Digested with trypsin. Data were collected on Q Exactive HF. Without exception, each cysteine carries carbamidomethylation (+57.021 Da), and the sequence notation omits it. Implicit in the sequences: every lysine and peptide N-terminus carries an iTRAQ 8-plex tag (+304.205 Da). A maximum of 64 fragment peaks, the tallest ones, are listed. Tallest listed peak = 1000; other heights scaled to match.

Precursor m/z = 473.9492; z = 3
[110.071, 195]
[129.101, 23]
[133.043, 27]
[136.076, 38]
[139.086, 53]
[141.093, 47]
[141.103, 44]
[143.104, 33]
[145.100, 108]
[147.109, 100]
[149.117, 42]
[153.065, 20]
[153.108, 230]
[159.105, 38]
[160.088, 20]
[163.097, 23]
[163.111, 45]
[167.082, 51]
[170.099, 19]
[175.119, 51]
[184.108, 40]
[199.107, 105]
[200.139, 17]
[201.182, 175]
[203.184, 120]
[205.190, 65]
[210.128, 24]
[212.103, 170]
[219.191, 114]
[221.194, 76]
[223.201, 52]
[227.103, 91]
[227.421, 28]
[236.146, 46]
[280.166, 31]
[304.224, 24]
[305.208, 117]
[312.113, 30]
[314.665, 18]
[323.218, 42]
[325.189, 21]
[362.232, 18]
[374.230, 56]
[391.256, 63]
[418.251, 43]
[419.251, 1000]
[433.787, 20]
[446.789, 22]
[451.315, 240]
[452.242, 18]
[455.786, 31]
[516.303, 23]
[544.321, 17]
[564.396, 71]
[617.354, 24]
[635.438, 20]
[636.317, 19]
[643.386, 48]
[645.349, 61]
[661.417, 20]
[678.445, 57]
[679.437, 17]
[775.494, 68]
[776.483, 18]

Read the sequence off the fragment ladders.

Since the precursor at m/z 473.9492 has charge 3+, its neutral mass is 1418.826 Da.

y series (read from the C-terminus; start 19.018, water plus a proton):
y1 451.315: +432.297 = K(+304.21)
y2 564.396: +113.081 = L/I
y3 678.445: +114.049 = N
y4 775.494: +97.049 = P
Last y ion to whole peptide (MH+): 644.34 = unidentified residues

b series | from N-terminus | start H+ (1.007):
b1 419.251: +418.244 = N with the terminal +304.21
b2 516.303: +97.052 = P
b3 645.349: +129.046 = E

The match is NPEPNIK (calculated mass 1418.834 Da). Note that the steps do not separate L from I.

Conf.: 0.98
Annotation: tag ion (305.208) | a1 (391.256) | b1 (419.251) | y1 (451.315) | b2 (516.303) | y2 (564.396) | a3 (617.354) | b3 (645.349) | y3-NH3 (661.417) | y3 (678.445) | y4 (775.494)